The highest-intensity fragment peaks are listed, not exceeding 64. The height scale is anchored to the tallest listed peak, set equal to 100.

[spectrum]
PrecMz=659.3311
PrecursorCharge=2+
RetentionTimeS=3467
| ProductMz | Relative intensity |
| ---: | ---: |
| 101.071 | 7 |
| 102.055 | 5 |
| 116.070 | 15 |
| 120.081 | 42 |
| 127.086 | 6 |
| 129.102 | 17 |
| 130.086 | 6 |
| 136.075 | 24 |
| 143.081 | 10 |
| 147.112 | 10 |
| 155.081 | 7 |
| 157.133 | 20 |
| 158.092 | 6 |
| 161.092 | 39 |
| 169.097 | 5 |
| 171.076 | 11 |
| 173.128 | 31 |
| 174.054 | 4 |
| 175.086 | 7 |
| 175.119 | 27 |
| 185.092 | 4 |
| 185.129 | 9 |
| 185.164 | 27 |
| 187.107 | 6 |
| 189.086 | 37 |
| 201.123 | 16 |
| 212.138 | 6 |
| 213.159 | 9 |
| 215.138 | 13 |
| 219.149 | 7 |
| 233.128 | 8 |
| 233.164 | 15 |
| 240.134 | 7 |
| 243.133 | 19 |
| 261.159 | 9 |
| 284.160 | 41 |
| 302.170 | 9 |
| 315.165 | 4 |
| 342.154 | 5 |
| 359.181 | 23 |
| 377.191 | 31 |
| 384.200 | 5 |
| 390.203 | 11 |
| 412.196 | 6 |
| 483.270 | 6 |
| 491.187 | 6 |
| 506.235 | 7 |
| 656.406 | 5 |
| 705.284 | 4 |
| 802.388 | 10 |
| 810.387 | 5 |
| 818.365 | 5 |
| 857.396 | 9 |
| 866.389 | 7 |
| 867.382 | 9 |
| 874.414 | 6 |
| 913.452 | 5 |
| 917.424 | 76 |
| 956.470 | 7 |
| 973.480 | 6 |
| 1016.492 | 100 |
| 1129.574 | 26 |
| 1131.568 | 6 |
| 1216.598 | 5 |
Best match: TVTVP(+15.99)M(+15.99)YRYR
Estimated probability: 0.40
Next best: -
Neutral mass: 1316.648 Da
Ion assignments: 175.119 [y1], 917.424 [y6], 1016.492 [y7], 1216.598 [y9], 201.123 [b2], 302.170 [b3], 158.092 [y1-NH3], 284.160 [b3-H2O], 173.128 [a2], 136.075 [imm(Y)]

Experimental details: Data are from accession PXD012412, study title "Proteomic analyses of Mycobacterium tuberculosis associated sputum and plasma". Organisms in this study: Mycobacterium tuberculosis and Homo sapiens. Recorded for this sample: extract: FASP tryptic digest. The protein sample was treated with trypsin for digestion. Instrument = Q Exactive; fragmentation = HCD.